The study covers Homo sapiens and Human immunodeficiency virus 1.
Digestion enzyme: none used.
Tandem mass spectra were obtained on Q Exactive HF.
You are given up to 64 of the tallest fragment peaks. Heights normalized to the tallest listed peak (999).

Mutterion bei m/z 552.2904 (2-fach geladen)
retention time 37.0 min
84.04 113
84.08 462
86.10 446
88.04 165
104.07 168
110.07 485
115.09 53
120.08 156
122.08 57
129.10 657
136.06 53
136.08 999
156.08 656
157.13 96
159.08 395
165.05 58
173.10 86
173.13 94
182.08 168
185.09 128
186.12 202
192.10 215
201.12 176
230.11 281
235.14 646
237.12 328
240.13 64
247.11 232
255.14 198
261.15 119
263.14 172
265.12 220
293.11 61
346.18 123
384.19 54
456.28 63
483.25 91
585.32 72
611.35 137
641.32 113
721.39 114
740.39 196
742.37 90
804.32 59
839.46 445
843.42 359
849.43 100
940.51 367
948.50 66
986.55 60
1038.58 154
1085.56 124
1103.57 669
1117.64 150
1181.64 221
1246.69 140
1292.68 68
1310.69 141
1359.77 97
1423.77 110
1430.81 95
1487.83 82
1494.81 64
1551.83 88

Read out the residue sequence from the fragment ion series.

Precursor neutral mass is 1102.566 Da (m/z 552.2904, charge state 2+).

y series, C-terminal residue first, counted from water plus a proton (19.018):
y1 156.08: +137.06 = H
y2 255.14: +99.06 = V
y3 384.19: +129.05 = E
y4 483.25: +99.06 = V
y5 611.35: +128.10 = K
y6 740.39: +129.04 = E
y7 839.46: +99.07 = V
y8 940.51: +101.05 = T
From: last y ion; to: whole peptide (MH+); difference: 163.06 = Y

b ladder from the N-terminus, baseline proton = 1.007:
b2 265.12: +264.11 = a gap (could be T + Y, in either order)
b(n) 849.43: +584.31 = residues left unassigned
b(n) 948.50: +99.07 = V
How far from the last b ion to MH+ minus water? 137.06 = H

It matches YTVEKVEVH, which is 1102.566 Da by calculation.

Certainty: very high
Assignments:
* 156.08 = y1
* 255.14 = y2
* 384.19 = y3
* 483.25 = y4
* 611.35 = y5
* 740.39 = y6
* 839.46 = y7
* 940.51 = y8
* 265.12 = b2
* 849.43 = b7
* 948.50 = b8
* 247.11 = b2-H2O
* 346.18 = b3-H2O
* 237.12 = a2
* 1103.57 = precursor
* 456.28 = internal-VEKV
* 84.04 = imm. E-H2O
* 84.08 = imm. K-NH3
* 110.07 = imm. H
* 136.08 = imm. Y